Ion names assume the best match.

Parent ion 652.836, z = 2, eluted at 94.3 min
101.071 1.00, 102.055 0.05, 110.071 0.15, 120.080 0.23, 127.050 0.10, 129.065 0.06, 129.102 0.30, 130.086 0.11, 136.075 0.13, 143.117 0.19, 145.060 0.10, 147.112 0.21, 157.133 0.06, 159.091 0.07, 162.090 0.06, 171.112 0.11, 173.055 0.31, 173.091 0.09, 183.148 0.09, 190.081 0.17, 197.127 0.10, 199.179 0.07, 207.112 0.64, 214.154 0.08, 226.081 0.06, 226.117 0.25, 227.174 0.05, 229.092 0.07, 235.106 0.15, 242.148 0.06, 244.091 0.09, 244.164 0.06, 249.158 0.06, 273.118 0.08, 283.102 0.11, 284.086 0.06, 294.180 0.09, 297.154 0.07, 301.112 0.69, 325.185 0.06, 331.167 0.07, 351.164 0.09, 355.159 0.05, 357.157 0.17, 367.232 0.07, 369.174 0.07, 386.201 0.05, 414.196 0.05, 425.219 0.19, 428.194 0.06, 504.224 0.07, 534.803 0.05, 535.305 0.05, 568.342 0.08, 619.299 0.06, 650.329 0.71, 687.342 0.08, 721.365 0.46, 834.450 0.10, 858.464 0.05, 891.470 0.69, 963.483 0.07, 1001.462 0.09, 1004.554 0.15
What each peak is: 147.11 y1 +K | 294.18 y2 +F | 425.22 y3 +M | 650.33 y5 +PQ | 721.37 y6 +A | 834.45 y7 +I | 891.47 y8 +G | 1004.55 y9 +I | 173.06 b2 +GD | 301.11 b3 +Q | 414.20 b4 +I | 129.10 y1-H2O | 130.09 y1-NH3 | 283.10 b3-H2O | 284.09 b3-NH3 | 145.06 a2 | 273.12 a3 | 386.20 a4 | 143.12 int IG-CO | 171.11 int IG | 214.15 int QI-CO | 226.12 int PQ | 242.15 int QI | 244.09 int DQ | 297.15 int APQ | 357.16 int PQM | 428.19 int APQM | 504.22 int PQMF | 101.07 imm(Q) | 120.08 imm(F)
Peptide: GDQIGIAPQMFK - high
Formula: C58H93N15O17S | Calculated mass: 1303.6595 Da | Cleavages seen: 9 of 11 | From protein: Ubiquitin carboxyl-terminal hydrolase (USP5, A0A671YHY2) | Taxon: Sparus aurata | Order not shown by the fragments: G1-D2, P8-Q9

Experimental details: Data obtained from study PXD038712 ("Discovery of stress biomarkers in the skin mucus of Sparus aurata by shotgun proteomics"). The analysed material came from Sparus aurata. Recorded for this sample: material: skin mucus; treatment: hypoxia. Peptides were produced with trypsin as the protease. Acquisition was done on Q Exactive.